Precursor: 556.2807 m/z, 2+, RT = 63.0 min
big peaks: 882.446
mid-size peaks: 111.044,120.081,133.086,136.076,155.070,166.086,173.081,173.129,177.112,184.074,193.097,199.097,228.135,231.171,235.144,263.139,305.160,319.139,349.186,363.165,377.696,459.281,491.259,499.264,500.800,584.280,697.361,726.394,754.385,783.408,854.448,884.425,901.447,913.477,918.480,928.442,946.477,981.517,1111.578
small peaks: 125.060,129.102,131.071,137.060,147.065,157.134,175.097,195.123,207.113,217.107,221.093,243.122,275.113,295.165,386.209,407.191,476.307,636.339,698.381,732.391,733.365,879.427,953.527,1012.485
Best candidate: VQDRVQGYF - near certain, 99%
PTMs: none | Elemental formula: C50H74N14O15 | Mass error: +0.9 ppm | Bond coverage: 6 of 8 | Taxon: Homo sapiens | Neutral mass: 1110.547 Da | Residues the ladder does not order: D3-R4, V5-Q6
Matched peaks: 120.08 immonium F | 136.08 immonium Y | 166.09 y1 | 228.14 b2 | 499.26 b4 | 726.39 b6 | 783.41 b7 | 884.43 y7 | 918.48 a8 | 946.48 b8 | 1012.49 y8

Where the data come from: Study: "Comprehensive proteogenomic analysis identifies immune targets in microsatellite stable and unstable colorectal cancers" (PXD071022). Taxonomy: Homo sapiens. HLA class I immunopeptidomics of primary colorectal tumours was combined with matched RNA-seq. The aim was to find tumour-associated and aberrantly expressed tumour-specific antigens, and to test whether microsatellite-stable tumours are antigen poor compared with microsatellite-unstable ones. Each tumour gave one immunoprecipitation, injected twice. Recorded for this sample: material: primary tumor tissue (colon); clinical group: gastrointestinal stromal tumor; extract: HLA class I peptides (W6/32 immunoprecipitation). No protease step here; the peptides were measured undigested. Mass spectrometer used: Orbitrap Ascend.